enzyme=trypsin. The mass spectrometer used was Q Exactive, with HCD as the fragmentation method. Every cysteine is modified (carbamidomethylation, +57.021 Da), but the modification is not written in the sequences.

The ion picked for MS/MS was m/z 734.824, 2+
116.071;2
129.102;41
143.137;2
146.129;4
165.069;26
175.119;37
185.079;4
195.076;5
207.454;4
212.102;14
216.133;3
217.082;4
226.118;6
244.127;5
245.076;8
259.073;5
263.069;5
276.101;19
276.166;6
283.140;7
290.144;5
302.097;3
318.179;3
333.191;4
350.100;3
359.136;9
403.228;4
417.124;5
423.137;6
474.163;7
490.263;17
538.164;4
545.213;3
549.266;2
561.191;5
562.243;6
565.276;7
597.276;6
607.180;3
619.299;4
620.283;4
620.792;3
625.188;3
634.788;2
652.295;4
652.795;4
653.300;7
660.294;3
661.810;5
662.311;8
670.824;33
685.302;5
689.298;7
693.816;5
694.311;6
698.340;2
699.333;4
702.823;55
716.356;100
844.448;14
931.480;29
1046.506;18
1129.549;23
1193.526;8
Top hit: M[+15.9949]QM[+15.9949]DSKPESLDR
Confidence: 0.99
Theoretical neutral mass: 1467.6334 Da; Share of listed intensity explained: 65%; Bonds covered: 10 of 11; Stretches of unproven order: M1-Q2
Assignments:
- 716.356: y6
- 702.823: parent-CH4SO^2+
- 175.119: y1
- 931.480: y8
- 1129.549: y10-CH4SO
- 276.101: b2
- 1046.506: y9
- 490.263: y4
- 212.102: b2-CH4SO
- 844.448: y7
- 359.136: b3-CH4SO
- 1193.526: y10
- 565.276: y10-CH4SO^2+
- 474.163: b4-CH4SO
- 597.276: y10^2+
- 423.137: b3
- 290.144: y2
- 259.073: b2-NH3
- 263.069: internal M[+15.9949]D
- 561.191: b5-CH4SO
- 538.164: b4
- 217.082: internal ES
- 652.795: y11-NH3^2+
- 619.299: y5
- 699.333: y6-NH3
- 652.295: y11-H2O^2+
- 403.228: y3
- 216.133: internal SK
- 350.100: internal M[+15.9949]DS
- 625.188: b5
- 607.180: b5-H2O
- 698.340: y6-H2O